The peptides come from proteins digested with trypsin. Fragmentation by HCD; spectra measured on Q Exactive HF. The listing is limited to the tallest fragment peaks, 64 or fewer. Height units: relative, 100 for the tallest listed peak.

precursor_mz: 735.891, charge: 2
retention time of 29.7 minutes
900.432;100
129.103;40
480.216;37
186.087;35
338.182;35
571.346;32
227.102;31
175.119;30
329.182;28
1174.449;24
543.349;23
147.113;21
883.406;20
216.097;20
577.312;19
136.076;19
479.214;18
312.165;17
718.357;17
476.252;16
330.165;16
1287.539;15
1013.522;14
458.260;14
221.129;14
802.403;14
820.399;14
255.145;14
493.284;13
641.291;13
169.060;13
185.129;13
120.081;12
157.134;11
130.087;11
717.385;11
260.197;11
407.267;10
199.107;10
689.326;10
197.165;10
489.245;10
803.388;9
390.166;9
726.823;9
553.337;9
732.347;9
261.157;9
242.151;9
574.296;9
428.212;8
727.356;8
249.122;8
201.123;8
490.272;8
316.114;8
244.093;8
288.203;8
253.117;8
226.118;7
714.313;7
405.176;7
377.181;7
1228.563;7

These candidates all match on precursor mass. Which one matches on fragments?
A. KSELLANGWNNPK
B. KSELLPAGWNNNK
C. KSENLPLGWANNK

Candidate B.

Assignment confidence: firm
Assignments: {"129.103": "y1-H2O", "130.087": "y1-NH3", "147.113": "y1", "199.107": "b2-NH3", "226.118": "int(PAG)", "261.157": "y2", "330.165": "int(SEL)", "458.260": "b4", "489.245": "y4", "543.349": "a5", "553.337": "b5-H2O", "571.346": "b5", "732.347": "y6", "803.388": "y7", "883.406": "y8-NH3", "900.432": "y8", "1013.522": "y9"}